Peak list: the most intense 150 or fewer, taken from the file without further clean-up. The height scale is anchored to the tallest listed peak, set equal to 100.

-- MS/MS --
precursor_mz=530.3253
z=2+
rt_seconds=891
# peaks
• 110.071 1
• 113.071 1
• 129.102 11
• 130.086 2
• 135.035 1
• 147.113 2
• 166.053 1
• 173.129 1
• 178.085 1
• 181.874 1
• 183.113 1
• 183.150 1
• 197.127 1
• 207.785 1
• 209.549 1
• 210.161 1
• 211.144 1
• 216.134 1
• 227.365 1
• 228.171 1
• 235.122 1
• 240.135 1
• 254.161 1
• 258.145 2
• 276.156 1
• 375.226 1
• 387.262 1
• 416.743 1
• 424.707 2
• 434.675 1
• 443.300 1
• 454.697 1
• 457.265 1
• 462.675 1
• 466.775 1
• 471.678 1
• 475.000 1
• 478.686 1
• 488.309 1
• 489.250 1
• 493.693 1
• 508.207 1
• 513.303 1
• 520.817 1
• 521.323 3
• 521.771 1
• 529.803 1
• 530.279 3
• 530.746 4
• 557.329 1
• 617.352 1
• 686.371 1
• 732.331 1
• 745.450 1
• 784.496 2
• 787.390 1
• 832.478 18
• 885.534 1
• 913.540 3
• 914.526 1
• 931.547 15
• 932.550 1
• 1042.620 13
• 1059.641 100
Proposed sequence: KVSKELVEK
Assignment confidence: 99%
Alternative assignments: nothing close
Precursor mass error: +2.3 ppm; Intensity explained: 80%; Taxon: Homo sapiens; Precursor neutral mass: 1058.636 Da
Marked peaks:
* 147.11 = y1
* 276.16 = y2
* 375.23 = y3
* 488.31 = y4
* 617.35 = y5
* 745.45 = y6
* 832.48 = y7
* 416.74 = y7(2+)
* 931.55 = y8
* 228.17 = b2
* 443.30 = b4
* 784.50 = b7
* 913.54 = b8
* 129.10 = y1-H2O
* 130.09 = y1-NH3
* 258.15 = y2-H2O
* 914.53 = y8-NH3
* 210.16 = b2-H2O
* 211.14 = b2-NH3
* 521.32 = parent-H2O(2+)
* 1059.64 = parent
* 932.55 = y8 M+1

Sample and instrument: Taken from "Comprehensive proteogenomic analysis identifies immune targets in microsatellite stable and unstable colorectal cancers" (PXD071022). In terms of species, the sample is from Homo sapiens. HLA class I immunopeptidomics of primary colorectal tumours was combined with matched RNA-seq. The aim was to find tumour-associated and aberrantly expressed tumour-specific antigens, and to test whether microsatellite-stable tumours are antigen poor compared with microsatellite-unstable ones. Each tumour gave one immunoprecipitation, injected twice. Sample details: material: primary tumor tissue (colon); clinical group: colorectal adenocarcinoma; extract: HLA class I peptides (W6/32 immunoprecipitation). The peptides were measured without protease digestion. Instrument: Orbitrap Ascend.